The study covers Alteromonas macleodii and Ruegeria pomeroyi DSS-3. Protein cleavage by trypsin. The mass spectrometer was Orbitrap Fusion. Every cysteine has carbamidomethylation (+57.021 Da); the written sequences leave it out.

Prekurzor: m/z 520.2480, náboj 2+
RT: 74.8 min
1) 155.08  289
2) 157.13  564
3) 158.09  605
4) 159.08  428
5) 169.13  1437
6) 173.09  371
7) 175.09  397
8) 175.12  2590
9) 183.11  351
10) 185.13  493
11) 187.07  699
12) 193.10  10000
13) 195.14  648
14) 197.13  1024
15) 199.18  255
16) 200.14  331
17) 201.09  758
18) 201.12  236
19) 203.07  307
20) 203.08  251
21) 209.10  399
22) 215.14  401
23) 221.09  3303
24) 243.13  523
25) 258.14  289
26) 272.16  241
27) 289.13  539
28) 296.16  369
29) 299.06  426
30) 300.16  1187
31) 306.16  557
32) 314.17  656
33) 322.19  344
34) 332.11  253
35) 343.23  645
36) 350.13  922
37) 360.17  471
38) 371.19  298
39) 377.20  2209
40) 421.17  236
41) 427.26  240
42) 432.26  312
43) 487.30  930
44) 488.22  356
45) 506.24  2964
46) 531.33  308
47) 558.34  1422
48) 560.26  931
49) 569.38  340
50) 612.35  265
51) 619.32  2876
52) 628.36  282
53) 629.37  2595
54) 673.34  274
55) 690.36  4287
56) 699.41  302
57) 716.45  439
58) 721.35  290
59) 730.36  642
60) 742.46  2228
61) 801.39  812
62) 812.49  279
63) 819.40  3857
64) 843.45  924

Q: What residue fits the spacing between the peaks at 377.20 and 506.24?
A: The residue matching the gap of 129.04 is glutamate (E), residue mass 129.04.

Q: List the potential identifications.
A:
- GYEALEAMR, probability 99%

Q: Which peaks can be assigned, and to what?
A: 193.10 a2+; 690.36 y6+; 819.40 y7+; 221.09 b2+; 506.24 y4+; 619.32 y5+; 175.12 y1+; 377.20 y3+; 350.13 b3+; 801.39 y7-H2O+; 201.09 int EA; 314.17 int EAL; 158.09 y1-NH3+; 157.13 int AL-CO; 306.16 y2+; 289.13 y2-NH3+; 243.13 int LE; 185.13 int AL; 360.17 y3-NH3+; 215.14 int LE-CO; 175.09 int AM-CO; 173.09 int EA-CO; 296.16 int EAL-H2O; 488.22 y4-H2O+; 203.08 int AM; 421.17 b4+

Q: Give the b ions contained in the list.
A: b2, b3 and b4.

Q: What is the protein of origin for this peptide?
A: DNA-binding protein, putative (SPO2581, Q5LQB2, Ruegeria pomeroyi), residues 143 to 151.